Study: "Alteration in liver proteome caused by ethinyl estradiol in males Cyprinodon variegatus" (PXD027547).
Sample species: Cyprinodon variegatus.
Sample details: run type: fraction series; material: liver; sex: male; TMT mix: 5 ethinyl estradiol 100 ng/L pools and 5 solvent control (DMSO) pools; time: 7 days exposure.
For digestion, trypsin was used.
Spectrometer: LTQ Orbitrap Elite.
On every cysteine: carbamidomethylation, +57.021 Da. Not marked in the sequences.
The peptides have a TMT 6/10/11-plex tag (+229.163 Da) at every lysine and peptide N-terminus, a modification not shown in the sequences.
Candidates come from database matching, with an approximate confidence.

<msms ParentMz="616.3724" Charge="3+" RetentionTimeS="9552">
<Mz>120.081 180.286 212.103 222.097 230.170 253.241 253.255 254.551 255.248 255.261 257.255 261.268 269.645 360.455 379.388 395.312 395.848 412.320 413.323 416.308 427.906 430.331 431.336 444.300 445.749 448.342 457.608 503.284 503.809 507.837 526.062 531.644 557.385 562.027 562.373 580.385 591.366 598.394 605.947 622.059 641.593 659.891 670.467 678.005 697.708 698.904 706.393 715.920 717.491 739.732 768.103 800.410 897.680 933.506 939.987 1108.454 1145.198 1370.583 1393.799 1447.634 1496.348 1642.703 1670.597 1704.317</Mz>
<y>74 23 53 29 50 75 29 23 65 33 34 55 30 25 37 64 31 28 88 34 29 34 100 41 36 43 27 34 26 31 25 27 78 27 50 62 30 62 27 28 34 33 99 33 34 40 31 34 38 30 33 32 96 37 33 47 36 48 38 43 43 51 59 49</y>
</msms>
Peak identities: 591.366 y4+; 706.393 y5+; 933.506 y7+; 444.300 b2+; 557.385 b3+; 670.467 b4+; 416.308 a2+; 120.081 Imm-F; 230.170 intact tag
Likeliest peptide: TLILFPNIDAGSK (confidence 0.98)
Elemental formula: C80[13C]8H145N17[15N]2O23
Monoisotopic mass: 1846.0970 Da
Matched intensity: 17%
Order not fixed by the main ion series: T1-L2, F5-P6, N7-I8, A10-K13